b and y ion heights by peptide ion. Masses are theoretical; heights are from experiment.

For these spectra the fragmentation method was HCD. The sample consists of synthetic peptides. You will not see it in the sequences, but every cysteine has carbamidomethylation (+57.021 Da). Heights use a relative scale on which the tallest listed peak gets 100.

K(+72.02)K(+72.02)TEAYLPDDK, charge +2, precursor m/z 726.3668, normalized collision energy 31
(147.11; 21) <y1>
(262.14; 39) <y2>
(375.69; 1) <y6++>
(377.17; 8) <y3>
(401.24; 26) <b2>
(411.21; 1) <y7++>
(474.22; 100) <y4>
(502.29; 14) <b3>
(538.29; 1) <b8++>
(587.30; 12) <y5>
(626.31; 1) <y10++>
(631.33; 4) <b4>
(702.37; 5) <b5>
(750.37; 5) <y6>
(821.40; 9) <y7>
(865.43; 3) <b6>
(950.45; 6) <y8>
(978.51; 5) <b7>
(1051.49; 39) <y9>
(1251.61; 7) <y10>

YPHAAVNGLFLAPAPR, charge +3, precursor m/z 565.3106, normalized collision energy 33
(175.12; 40) <y1>
(220.63; 16) <y4++>
(256.15; 3) <y5++>
(272.17; 8) <y2>
(343.21; 6) <y3>
(398.18; 2) <b3>
(440.26; 100) <y4>
(511.30; 54) <y5>
(540.26; 4) <b5>
(624.38; 37) <y6>
(771.45; 30) <y7>
(810.39; 26) <b8>
(923.47; 34) <b9>
(1070.54; 25) <b10>

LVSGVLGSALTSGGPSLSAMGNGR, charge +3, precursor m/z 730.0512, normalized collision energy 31
(175.12; 20) <y1>
(213.16; 35) <b2>
(232.14; 9) <y2>
(300.19; 4) <b3>
(346.18; 4) <y3>
(357.21; 26) <b4>
(403.20; 44) <y8++>
(403.20; 44) <y4>
(456.28; 18) <b5>
(495.25; 12) <y10++>
(523.76; 3) <y11++>
(534.25; 47) <y5>
(552.27; 2) <y12++>
(569.37; 16) <b6>
(605.28; 36) <y6>
(626.39; 1) <b7>
(646.31; 5) <y14++>
(692.31; 100) <y7>
(713.42; 11) <b8>
(784.46; 14) <b9>
(805.40; 42) <y8>
(810.39; 2) <y18++>
(866.94; 1) <y19++>
(892.43; 24) <y9>
(897.54; 6) <b10>
(916.47; 3) <y20++>
(944.98; 1) <y21++>
(988.50; 3) <y22++>
(989.48; 27) <y10>
(998.59; 4) <b11>
(1046.50; 10) <y11>
(1085.62; 1) <b12>
(1103.53; 21) <y12>
(1142.64; 4) <b13>
(1190.56; 11) <y13>
(1199.66; 4) <b14>
(1291.61; 12) <y14>
(1404.69; 2) <y15>
(1475.73; 2) <y16>

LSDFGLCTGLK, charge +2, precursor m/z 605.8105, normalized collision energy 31
(147.11; 23) <y1>
(201.12; 59) <b2>
(260.20; 7) <y2>
(289.65; 1) <y5++>
(316.15; 30) <b3>
(317.22; 22) <y3>
(418.27; 23) <y4>
(448.24; 14) <y8++>
(463.22; 3) <b4>
(505.75; 2) <y9++>
(520.24; 6) <b5>
(578.30; 39) <y5>
(633.32; 1) <b6>
(691.38; 16) <y6>
(748.40; 100) <y7>
(894.40; 1) <b8>
(895.47; 63) <y8>
(1010.50; 55) <y9>
(1097.53; 49) <y10>

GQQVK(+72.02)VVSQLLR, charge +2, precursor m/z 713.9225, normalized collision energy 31
(175.12; 100) <y1>
(288.20; 49) <y2>
(314.15; 43) <b3>
(401.29; 2) <y3>
(413.21; 38) <b4>
(507.82; 3) <y8++>
(529.35; 8) <y4>
(613.33; 11) <b5>
(616.38; 16) <y5>
(621.38; 2) <y10++>
(712.40; 4) <b6>
(814.51; 41) <y7>
(898.50; 4) <b8>
(1014.63; 58) <y8>
(1113.70; 12) <y9>
(1241.76; 21) <y10>

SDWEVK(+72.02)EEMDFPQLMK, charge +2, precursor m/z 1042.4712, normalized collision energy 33
(147.11; 15) <y1>
(203.07; 7) <b2>
(278.15; 15) <y2>
(389.15; 30) <b3>
(391.24; 23) <y3>
(518.19; 41) <b4>
(519.30; 5) <y4>
(616.35; 100) <y5>
(617.26; 13) <b5>
(763.42; 40) <y6>
(817.37; 6) <b6>
(878.44; 11) <y7>
(946.42; 3) <b7>
(1009.48; 13) <y8>
(1138.53; 19) <y9>
(1267.57; 23) <y10>
(1467.69; 29) <y11>
(1566.75; 13) <y12>

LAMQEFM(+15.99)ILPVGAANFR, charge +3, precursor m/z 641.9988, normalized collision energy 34
(175.12; 4) <y1>
(185.13; 3) <b2>
(316.17; 1) <b3>
(322.19; 1) <y2>
(416.23; 8) <y8++>
(436.23; 1) <y3>
(444.23; 2) <b4>
(472.77; 1) <y9++>
(507.27; 3) <y4>
(573.27; 5) <b5>
(578.30; 3) <y5>
(635.33; 31) <y6>
(720.34; 9) <b6>
(734.39; 11) <y7>
(831.45; 100) <y8>
(867.37; 16) <b7>
(944.53; 3) <y9>
(980.46; 6) <b8>
(1057.62; 1) <y10>
(1093.54; 1) <b9>